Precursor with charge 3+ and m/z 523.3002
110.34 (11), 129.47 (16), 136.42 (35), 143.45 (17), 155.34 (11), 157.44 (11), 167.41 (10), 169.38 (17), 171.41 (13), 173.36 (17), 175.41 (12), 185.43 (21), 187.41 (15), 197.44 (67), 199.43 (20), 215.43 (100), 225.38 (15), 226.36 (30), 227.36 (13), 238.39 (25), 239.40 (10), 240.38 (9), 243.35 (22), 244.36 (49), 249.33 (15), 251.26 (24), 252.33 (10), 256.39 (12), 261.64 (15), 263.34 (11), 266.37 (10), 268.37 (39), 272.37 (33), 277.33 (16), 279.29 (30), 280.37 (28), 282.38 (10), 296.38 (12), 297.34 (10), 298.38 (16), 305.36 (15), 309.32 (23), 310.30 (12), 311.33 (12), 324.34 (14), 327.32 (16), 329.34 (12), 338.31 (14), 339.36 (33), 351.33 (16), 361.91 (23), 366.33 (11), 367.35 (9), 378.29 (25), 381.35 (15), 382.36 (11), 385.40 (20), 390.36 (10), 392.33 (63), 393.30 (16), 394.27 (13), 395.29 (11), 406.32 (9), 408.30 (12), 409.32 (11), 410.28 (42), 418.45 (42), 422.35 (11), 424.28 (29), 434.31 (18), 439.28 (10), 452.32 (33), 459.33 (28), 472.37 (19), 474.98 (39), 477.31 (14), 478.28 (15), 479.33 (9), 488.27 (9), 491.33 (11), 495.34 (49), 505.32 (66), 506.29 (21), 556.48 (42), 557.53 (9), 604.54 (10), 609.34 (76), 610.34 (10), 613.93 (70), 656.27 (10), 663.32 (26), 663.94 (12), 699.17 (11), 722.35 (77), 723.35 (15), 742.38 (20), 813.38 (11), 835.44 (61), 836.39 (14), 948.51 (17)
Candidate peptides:
  EIVDYLLLSHLPR 0.99
Elemental formula: C73H118N18O20
Calculated mass: 1566.8770 Da
Bond coverage: 9 of 12
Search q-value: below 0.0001
Order not shown by the fragments: E1-I2, S9-H10, P12-R13
Ion assignments:
- y2, 272.37
- y3, 385.40
- y5, 609.34
- y6, 722.35
- y6^2+, 361.91
- y7, 835.44
- y7^2+, 418.45
- y7^3+, 279.29
- y8, 948.51
- y8^2+, 474.98
- y9^2+, 556.48
- y10^2+, 613.93
- y11^2+, 663.32
- y5 isotope, 610.34
- y6 isotope, 723.35
- y7 isotope, 836.39

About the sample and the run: Sample: Salmonella phage SPN3US. Recorded for this sample: material: cells; medium: M9CA medium with glucose. Proteins were subjected to digestion with trypsin. Recorded on Orbitrap Fusion Lumos. The fragment scans are low resolution (about ±0.5 m/z).